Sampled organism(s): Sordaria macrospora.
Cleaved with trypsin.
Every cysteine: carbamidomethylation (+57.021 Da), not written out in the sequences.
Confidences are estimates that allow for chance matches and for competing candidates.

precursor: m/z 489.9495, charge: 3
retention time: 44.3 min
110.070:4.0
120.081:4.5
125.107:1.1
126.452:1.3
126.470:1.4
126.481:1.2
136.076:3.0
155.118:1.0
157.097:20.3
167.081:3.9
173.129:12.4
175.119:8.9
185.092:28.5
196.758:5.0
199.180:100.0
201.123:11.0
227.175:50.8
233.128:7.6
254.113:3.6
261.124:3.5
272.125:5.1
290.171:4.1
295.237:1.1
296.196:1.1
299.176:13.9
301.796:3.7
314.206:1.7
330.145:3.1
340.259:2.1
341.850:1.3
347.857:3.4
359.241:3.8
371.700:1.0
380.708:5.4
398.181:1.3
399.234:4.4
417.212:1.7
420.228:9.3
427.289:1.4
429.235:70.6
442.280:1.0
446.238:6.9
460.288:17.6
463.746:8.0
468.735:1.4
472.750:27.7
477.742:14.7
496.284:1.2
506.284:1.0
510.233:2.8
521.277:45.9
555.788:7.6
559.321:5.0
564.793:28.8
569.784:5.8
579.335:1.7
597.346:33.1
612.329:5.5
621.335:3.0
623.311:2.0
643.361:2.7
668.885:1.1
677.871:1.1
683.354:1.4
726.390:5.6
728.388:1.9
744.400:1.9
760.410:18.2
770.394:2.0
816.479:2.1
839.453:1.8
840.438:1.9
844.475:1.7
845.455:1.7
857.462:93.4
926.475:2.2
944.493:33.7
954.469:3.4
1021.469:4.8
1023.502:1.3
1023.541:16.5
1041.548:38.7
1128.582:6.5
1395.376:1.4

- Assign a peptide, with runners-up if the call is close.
  LLLSPSPYHTALR (0.99)

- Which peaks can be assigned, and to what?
  H immonium at 110.070 | Y immonium at 136.076 | int SP-CO at 157.097 | int SP-H2O at 167.081 | int LS-CO at 173.129 | y1 at 175.119 | int SP at 185.092 | a2 at 199.180 | int LS at 201.123 | b2 at 227.175 | int PY-CO at 233.128 | int SPS-H2O at 254.113 | int PY at 261.124 | int SPS at 272.125 | y5-H2O^2 at 290.171 | int LLS-H2O at 296.196 | y5^2 at 299.176 | int LLS at 314.206 | b3 at 340.259 | y3 at 359.241 | y6-H2O^2 at 371.700 | y6^2 at 380.708 | int PYH at 398.181 | y7-H2O^2 at 420.228 | b4 at 427.289 | y7^2 at 429.235 | y4-H2O at 442.280 | y4 at 460.288 | y8-H2O^2 at 463.746 | y8^2 at 472.750 | y9^2 at 521.277 | y10-H2O^2 at 555.788 | y10^2 at 564.793 | y5-H2O at 579.335 | y5 at 597.346 | y11-H2O^2 at 612.329 | y11^2 at 621.335 | y12^2 at 677.871 | int PYHTAL at 683.354 | y6 at 760.410 | y7-H2O at 839.453 | y7-NH3 at 840.438 | y7 at 857.462 | y8-H2O at 926.475 | y8 at 944.493 | y9-H2O at 1023.541 | y9 at 1041.548 | y10 at 1128.582

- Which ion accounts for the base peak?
  m/z 199.180 is assigned as a2, that is, the first 2 residues (LL), charge 1+, minus CO.

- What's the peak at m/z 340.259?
  m/z 340.259, ion b3, the first 3 residues (LLL), charge 1+.